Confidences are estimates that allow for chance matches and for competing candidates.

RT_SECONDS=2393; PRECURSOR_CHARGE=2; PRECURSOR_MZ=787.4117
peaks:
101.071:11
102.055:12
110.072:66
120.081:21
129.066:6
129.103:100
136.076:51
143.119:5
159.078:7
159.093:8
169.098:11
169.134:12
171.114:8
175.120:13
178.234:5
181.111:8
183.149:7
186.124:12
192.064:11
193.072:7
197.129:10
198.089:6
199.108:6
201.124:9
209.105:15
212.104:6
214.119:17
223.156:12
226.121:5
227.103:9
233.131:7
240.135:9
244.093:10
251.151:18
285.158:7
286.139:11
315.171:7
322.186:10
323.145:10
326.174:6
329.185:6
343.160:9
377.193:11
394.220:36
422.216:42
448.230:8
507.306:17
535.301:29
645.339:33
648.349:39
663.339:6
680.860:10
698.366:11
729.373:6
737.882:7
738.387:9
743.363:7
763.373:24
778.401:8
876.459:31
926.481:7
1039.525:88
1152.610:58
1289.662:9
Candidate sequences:
1. VNAHLYLDSISWR | 0.99
Calculated mass: 1572.8049 Da; Mass error: +2.5 ppm; Bonds covered: 10 of 12; Protein match: Uncharacterized protein LOC113469268 (LOC113469268, A0A3Q0J7F0); Location: 452-464; Species: Diaphorina citri; Measured neutral mass: 1572.809 Da
Explained peaks: y1 = 175.120 | y3 = 448.230 | y5 = 648.349 | y6 = 763.373 | y7 = 876.459 | y8 = 1039.525 | y9 = 1152.610 | y10 = 1289.662 | y10++ = 645.339 | y11++ = 680.860 | y12++ = 737.882 | b2 = 214.119 | b3 = 285.158 | b4 = 422.216 | b5 = 535.301 | b6 = 698.366 | b8 = 926.481 | y12-NH3++ = 729.373 | a2 = 186.124 | a4 = 394.220 | a5 = 507.306 | precursor-H2O++ = 778.401 | internal AH-CO = 181.111 | internal SI = 201.124 | internal AH = 209.105 | internal HL-CO = 223.156 | internal HL = 251.151 | internal AHL = 322.186 | internal NAH = 323.145 | H immonium = 110.072 | Y immonium = 136.076 | W immonium = 159.093 | y12++ M+1 = 738.387

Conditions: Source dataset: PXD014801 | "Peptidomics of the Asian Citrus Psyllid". Biological source: Diaphorina citri. Undigested sample; no protease applied. The instrument in this experiment was Orbitrap Fusion Lumos.